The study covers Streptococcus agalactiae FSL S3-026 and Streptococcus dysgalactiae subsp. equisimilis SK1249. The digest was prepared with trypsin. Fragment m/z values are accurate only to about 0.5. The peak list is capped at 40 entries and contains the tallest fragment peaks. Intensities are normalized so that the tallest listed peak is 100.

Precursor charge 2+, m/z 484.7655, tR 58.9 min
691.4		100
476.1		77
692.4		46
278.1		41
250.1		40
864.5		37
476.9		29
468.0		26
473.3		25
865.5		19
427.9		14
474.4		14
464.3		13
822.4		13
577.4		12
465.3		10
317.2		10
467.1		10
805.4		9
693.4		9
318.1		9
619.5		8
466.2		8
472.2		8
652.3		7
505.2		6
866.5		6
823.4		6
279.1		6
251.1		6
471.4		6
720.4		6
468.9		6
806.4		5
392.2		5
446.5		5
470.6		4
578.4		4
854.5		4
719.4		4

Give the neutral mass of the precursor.
The value is 967.516 Da, the product of (m/z − 1.00728) and 2.

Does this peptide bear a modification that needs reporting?
The answer is no.

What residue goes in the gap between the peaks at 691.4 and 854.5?
The residue mass of tyrosine (Y) is 163.1, which matches the gap of 163.1.

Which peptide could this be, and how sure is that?
1. NYNLFGIK (0.99)

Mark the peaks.
250.1: a2
278.1: b2
317.2: y3
392.2: b3
427.9: y7^2
464.3: y4
476.1: prec-H2O^2
505.2: b4
577.4: y5
578.4: y5 13C
652.3: b5
691.4: y6
692.4: y6 13C
805.4: b7-NH3
806.4: b7-NH3 13C
822.4: b7
823.4: b7 13C
854.5: y7

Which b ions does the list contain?
b2, b3, b4, b5 and b7.

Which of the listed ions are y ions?
y3, y4, y5, y6 and y7.

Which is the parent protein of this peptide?
N-acetylmuramoyl-L-alanine amidase (AX245_10330, A0A0E1EJJ8, Streptococcus agalactiae), residues 91 to 98 (other genes whose proteins hold it: 1).

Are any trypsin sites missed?
None.